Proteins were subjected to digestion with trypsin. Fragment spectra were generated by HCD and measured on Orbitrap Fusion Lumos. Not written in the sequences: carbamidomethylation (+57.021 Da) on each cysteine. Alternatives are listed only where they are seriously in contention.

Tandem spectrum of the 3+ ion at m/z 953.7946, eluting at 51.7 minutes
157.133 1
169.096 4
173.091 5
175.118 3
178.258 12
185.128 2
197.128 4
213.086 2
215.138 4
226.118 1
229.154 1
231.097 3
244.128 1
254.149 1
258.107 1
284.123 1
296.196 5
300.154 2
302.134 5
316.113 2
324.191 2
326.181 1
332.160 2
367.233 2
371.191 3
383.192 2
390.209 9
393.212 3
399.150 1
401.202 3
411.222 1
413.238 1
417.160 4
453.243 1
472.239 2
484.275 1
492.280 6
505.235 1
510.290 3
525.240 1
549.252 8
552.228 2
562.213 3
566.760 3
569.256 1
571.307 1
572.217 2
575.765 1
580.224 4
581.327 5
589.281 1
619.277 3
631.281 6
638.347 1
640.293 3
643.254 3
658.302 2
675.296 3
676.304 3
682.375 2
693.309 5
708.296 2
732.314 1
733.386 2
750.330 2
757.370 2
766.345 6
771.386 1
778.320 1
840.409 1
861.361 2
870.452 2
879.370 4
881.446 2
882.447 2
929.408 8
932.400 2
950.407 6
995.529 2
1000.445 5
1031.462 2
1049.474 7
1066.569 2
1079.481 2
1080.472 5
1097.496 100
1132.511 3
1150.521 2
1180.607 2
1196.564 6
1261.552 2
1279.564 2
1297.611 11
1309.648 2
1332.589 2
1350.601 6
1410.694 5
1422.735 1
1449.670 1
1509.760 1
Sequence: TAEDYLGEAVTEAVITVPAYFNDSQR, very high
Modified residues: none | Theoretical neutral mass: 2858.3610 Da | Precursor error: +0.3 ppm | Explained intensity: 72% | Bonds covered: 23 of 25 | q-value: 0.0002 | Neutral mass: 2858.362 Da
Ions assigned: 169.096 [internal PA], 173.091 [b2], 175.118 [y1], 197.128 [internal VP], 213.086 [internal TE-H2O], 215.138 [internal IT], 231.097 [internal TE], 258.107 [internal GEA], 284.123 [b3-H2O], 300.154 [internal LGE], 302.134 [b3], 316.113 [internal AED], 332.160 [internal PAY], 371.191 [internal LGEA], 390.209 [y3], 399.150 [b4-H2O], 401.202 [internal EAVT], 413.238 [internal EAVI], 417.160 [b4], 505.235 [y4], 549.252 [y9++], 552.228 [a5], 562.213 [b5-H2O], 580.224 [b5], 619.277 [y5], 675.296 [b6-H2O], 693.309 [b6], 708.296 [internal PAYFND], 732.314 [b7-H2O], 750.330 [b7], 766.345 [y6], 861.361 [b8-H2O], 879.370 [b8], 929.408 [y7], 932.400 [b9-H2O], 950.407 [b9], 1000.445 [y8], 1031.462 [b10-H2O], 1049.474 [b10], 1079.481 [y9-H2O], 1080.472 [y9-NH3], 1097.496 [y9], 1132.511 [b11-H2O], 1150.521 [b11], 1196.564 [y10], 1261.552 [b12-H2O], 1279.564 [b12], 1297.611 [y11], 1332.589 [b13-H2O], 1350.601 [b13], 1410.694 [y12], 1449.670 [b14], 1509.760 [y13]